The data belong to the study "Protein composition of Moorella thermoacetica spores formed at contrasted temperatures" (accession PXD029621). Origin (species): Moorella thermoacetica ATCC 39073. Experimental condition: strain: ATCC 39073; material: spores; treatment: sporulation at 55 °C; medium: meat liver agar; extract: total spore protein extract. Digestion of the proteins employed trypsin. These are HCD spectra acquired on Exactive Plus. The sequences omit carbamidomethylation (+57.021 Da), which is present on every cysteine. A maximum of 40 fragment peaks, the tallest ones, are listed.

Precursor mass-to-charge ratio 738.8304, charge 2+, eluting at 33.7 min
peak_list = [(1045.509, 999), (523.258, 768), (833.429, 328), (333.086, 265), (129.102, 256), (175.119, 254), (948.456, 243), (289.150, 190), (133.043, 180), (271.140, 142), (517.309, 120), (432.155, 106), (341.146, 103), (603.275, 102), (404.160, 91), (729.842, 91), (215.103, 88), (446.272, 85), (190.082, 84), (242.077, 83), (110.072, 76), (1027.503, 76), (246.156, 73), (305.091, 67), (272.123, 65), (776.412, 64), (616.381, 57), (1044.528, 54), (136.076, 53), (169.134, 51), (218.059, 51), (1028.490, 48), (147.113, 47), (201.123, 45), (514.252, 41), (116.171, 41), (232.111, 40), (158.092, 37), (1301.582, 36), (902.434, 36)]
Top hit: VDGCPN(+0.98)GCVASIAR
Chance of being right: 0.99
Monoisotopic mass: 1475.6497 Da
Error: -2.3 ppm
Share of listed intensity explained: 74%
Bonds covered: 11 of 13
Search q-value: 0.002
Order taken from the database: V1-D2, S11-I12
Interpreted peaks: {"1045.509": "y10", "523.258": "y10 2+", "833.429": "y8", "333.086": "internal DGC", "175.119": "y1", "948.456": "y9", "133.043": "imm(C(cam))", "517.309": "y5", "432.155": "b4", "603.275": "y11 2+", "404.160": "a4", "215.103": "b2", "446.272": "y4", "1027.503": "y10-H2O", "246.156": "y2", "272.123": "b3", "776.412": "y7", "616.381": "y6", "218.059": "internal GC", "1028.490": "y10-NH3", "201.123": "internal SI", "514.252": "y10-H2O 2+", "158.092": "y1-NH3"}